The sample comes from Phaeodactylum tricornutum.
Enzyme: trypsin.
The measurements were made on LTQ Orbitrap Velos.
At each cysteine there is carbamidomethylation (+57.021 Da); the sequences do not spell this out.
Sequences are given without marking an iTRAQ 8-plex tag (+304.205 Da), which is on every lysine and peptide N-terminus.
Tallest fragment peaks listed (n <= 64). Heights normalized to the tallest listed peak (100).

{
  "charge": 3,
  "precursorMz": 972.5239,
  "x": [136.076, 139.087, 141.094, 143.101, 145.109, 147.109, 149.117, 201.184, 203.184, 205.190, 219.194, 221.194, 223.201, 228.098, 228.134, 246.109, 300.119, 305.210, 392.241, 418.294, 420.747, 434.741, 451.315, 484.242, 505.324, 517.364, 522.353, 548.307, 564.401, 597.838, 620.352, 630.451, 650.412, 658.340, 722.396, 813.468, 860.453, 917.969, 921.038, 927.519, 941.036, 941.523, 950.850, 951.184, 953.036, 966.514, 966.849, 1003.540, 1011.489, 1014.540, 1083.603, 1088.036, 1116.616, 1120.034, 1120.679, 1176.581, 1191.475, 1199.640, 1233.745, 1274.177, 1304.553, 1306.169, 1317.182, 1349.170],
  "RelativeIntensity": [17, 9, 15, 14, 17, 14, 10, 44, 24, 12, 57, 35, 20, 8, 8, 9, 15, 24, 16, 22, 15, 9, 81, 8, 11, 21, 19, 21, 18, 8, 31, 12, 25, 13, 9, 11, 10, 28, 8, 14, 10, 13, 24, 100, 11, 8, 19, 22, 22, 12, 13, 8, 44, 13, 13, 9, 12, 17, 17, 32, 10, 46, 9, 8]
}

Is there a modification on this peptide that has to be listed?
Yes, this peptide carries oxidation on M11 and deamidation on Q14.

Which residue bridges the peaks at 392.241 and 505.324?
The peaks are 113.083 apart, matching leucine or isoleucine (L/I) with residue mass 113.084.

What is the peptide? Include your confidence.
SIDFEDKFEDM(ox)GAQ(deam)LIK, 0.85; or SIDFEDKFEDM(ox)GAQLIK via the M+1 peak, 0.10
A deamidated peptide is hard to tell from a heavier isotope of the unmodified one.

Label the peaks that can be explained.
* 451.315 = y1+
* 564.401 = y2+
* 953.036 = y11++
* 392.241 = b1+
* 505.324 = b2+
* 620.352 = b3+
* 1011.489 = b6+
* 722.396 = b7++
* 860.453 = b9++
* 917.969 = b10++
* 1120.034 = b14++
* 1176.581 = b15++
* 951.184 = prec-CH4SO+++
* 966.514 = prec-H2O+++
* 966.849 = prec-NH3+++
* 305.210 = tag ion

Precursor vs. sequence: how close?
Calc. m/z 972.5207, error +3.3 ppm.

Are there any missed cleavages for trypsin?
Cleavage was missed after K7, for a total of 1.